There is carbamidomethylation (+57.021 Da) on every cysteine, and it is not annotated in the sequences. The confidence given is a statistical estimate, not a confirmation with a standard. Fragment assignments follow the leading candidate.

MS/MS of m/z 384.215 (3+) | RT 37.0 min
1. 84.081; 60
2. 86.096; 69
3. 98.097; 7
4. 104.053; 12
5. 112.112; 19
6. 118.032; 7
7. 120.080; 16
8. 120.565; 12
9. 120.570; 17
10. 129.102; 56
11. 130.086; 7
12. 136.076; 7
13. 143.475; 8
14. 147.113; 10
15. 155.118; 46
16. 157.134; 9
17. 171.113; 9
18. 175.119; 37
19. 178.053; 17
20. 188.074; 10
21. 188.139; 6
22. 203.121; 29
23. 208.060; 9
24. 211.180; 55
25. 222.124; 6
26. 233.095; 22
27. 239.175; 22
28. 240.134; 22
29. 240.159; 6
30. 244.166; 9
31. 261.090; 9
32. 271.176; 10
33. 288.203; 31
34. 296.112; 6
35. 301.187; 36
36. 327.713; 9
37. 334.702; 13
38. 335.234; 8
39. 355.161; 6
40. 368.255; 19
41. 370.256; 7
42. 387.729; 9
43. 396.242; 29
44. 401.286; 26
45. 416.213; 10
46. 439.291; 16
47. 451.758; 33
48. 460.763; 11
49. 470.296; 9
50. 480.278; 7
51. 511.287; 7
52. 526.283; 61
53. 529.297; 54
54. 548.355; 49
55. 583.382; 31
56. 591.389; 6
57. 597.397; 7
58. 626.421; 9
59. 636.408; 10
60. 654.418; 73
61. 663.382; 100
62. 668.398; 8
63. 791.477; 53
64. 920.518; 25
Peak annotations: 84.081 [imm. K-NH3] | 86.096 [imm. L/I] | 104.053 [imm. M] | 120.080 [imm. F] | 175.119 [y(1)] | 203.121 [a(2)] | 233.095 [int(ME-CO)] | 261.090 [int(ME)] | 271.176 [y(2)-NH3] | 288.203 [y(2)] | 387.729 [y(6)-NH3++] | 396.242 [y(6)++] | 401.286 [y(3)] | 451.758 [y(7)-H2O++] | 460.763 [y(7)++] | 526.283 [y(8)++] | 548.355 [y(4)] | 663.382 [y(5)] | 791.477 [y(6)] | 920.518 [y(7)]
Proposed peptides:
1) VMEKDFLLR: secure
Modifications: none
Elemental formula: C52H87N13O14S
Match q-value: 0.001
Taxon: Caenorhabditis elegans
Neutral mass: 1149.623 Da
Specificity: one end was not made by the enzyme
Residues whose order the peaks leave open: none

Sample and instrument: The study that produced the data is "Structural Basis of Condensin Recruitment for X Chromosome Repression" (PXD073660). The biological source of the sample is Caenorhabditis elegans. The sample: treatment: BS3 cross-linking; dose: 0.5 mM BS3; extract: in-gel trypsin digest of cross-linked bands. The protease here was trypsin. Instrument | Orbitrap Ascend.